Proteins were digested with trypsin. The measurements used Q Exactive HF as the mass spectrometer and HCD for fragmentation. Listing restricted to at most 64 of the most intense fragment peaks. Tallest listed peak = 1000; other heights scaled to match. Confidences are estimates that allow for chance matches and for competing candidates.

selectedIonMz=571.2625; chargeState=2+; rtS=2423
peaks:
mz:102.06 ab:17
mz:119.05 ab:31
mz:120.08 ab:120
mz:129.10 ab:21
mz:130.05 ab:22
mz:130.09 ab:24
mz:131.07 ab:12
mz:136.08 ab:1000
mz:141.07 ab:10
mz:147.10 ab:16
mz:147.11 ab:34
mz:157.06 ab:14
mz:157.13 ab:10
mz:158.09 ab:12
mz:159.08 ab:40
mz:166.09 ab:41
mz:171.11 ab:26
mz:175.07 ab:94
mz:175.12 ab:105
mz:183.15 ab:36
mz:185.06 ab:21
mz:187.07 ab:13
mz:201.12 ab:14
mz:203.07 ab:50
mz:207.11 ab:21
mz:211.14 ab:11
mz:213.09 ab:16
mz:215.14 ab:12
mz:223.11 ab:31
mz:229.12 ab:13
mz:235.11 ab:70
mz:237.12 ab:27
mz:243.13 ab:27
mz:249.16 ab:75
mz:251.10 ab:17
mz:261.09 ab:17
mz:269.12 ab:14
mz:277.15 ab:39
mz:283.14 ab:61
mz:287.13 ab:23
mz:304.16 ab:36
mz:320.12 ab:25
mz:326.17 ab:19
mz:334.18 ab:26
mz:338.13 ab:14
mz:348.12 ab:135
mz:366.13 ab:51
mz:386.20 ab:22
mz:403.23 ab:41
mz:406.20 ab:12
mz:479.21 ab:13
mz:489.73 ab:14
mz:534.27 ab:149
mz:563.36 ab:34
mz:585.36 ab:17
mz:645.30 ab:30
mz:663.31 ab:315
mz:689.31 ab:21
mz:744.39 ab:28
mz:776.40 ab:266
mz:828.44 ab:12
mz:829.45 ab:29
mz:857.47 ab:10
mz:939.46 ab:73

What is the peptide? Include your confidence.
DSYLEMVER (confidence 99%)

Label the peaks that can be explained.
136.08 imm(Y), 663.31 y5, 776.40 y6, 534.27 y4, 348.12 b3-H2O, 175.12 y1, 175.07 a2, 249.16 internal YL-CO, 939.46 y7, 366.13 b3, 203.07 b2, 403.23 y3, 277.15 internal YL, 304.16 y2, 223.11 internal SY-CO, 645.30 y5-H2O, 243.13 internal LE, 287.13 y2-NH3, 386.20 y3-NH3, 185.06 b2-H2O, 251.10 internal SY, 102.06 imm(E), 261.09 internal EM, 338.13 a3, 201.12 internal VE-CO, 229.12 internal VE, 479.21 b4, 215.14 internal LE-CO, 406.20 internal YLE, 158.09 y1-NH3

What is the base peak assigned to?
Ion: imm(Y). m/z: 136.08. Corresponds to the immonium ion of tyrosine.

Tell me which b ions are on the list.
b2, b3 and b4.

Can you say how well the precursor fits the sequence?
Error in ppm: -1.5 (calculated m/z 571.2633).